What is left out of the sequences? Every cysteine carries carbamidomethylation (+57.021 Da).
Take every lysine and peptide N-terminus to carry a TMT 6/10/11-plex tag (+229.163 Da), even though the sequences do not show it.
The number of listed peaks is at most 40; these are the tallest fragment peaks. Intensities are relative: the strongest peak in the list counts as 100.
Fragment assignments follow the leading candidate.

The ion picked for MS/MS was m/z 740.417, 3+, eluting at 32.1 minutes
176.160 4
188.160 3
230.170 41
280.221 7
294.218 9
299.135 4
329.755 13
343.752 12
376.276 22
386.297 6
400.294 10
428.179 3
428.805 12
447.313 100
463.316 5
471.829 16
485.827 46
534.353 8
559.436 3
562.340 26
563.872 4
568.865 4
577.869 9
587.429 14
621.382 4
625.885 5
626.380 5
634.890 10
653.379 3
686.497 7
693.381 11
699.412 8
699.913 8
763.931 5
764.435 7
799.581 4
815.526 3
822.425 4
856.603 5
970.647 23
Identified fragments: 376.276 is y1+ | 447.313 is y2+ | 562.340 is y3+ | 693.381 is y4+ | 822.425 is y5+ | 587.429 is b1+ | 294.218 is b1++ | 686.497 is b2+ | 343.752 is b2++ | 799.581 is b3+ | 400.294 is b3++ | 856.603 is b4+ | 428.805 is b4++ | 970.647 is b5+ | 485.827 is b5++ | 534.353 is b6++ | 577.869 is b7++ | 634.890 is b8++ | 699.412 is b9++ | 763.931 is b10++ | 568.865 is b7-H2O++ | 625.885 is b8-H2O++ | 626.380 is b8-NH3++ | 559.436 is a1+ | 299.135 is int(NPS) | 428.179 is int(PSNE) | 230.170 is tag ion | 699.913 is b9++ iso1 | 764.435 is b10++ iso1
Shortlist:
1) KVLGNPSNEEMN[Deamidated]AK, probability 0.99
Modified residues: deamidation on N12 | Elemental formula: C87[13C]12H166N21[15N]3O30S | Share of listed intensity explained: 86% | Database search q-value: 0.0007 | Measured neutral mass: 2218.229 Da | Order not fixed by the main ion series: none

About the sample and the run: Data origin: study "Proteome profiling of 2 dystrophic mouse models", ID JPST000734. The biological source of the sample is Mus musculus. Recorded for this sample: strain: C57BL/6 background; material: tibialis anterior muscle; health: mixed: healthy and Duchenne muscular dystrophy models; time: 16 weeks of age; multiplexed genotypes: wild type, mdx, mdx52 (3 mice each); fraction: IEF fraction 67. Digested with trypsin. Spectra were acquired by HCD fragmentation; the instrument was Q Exactive.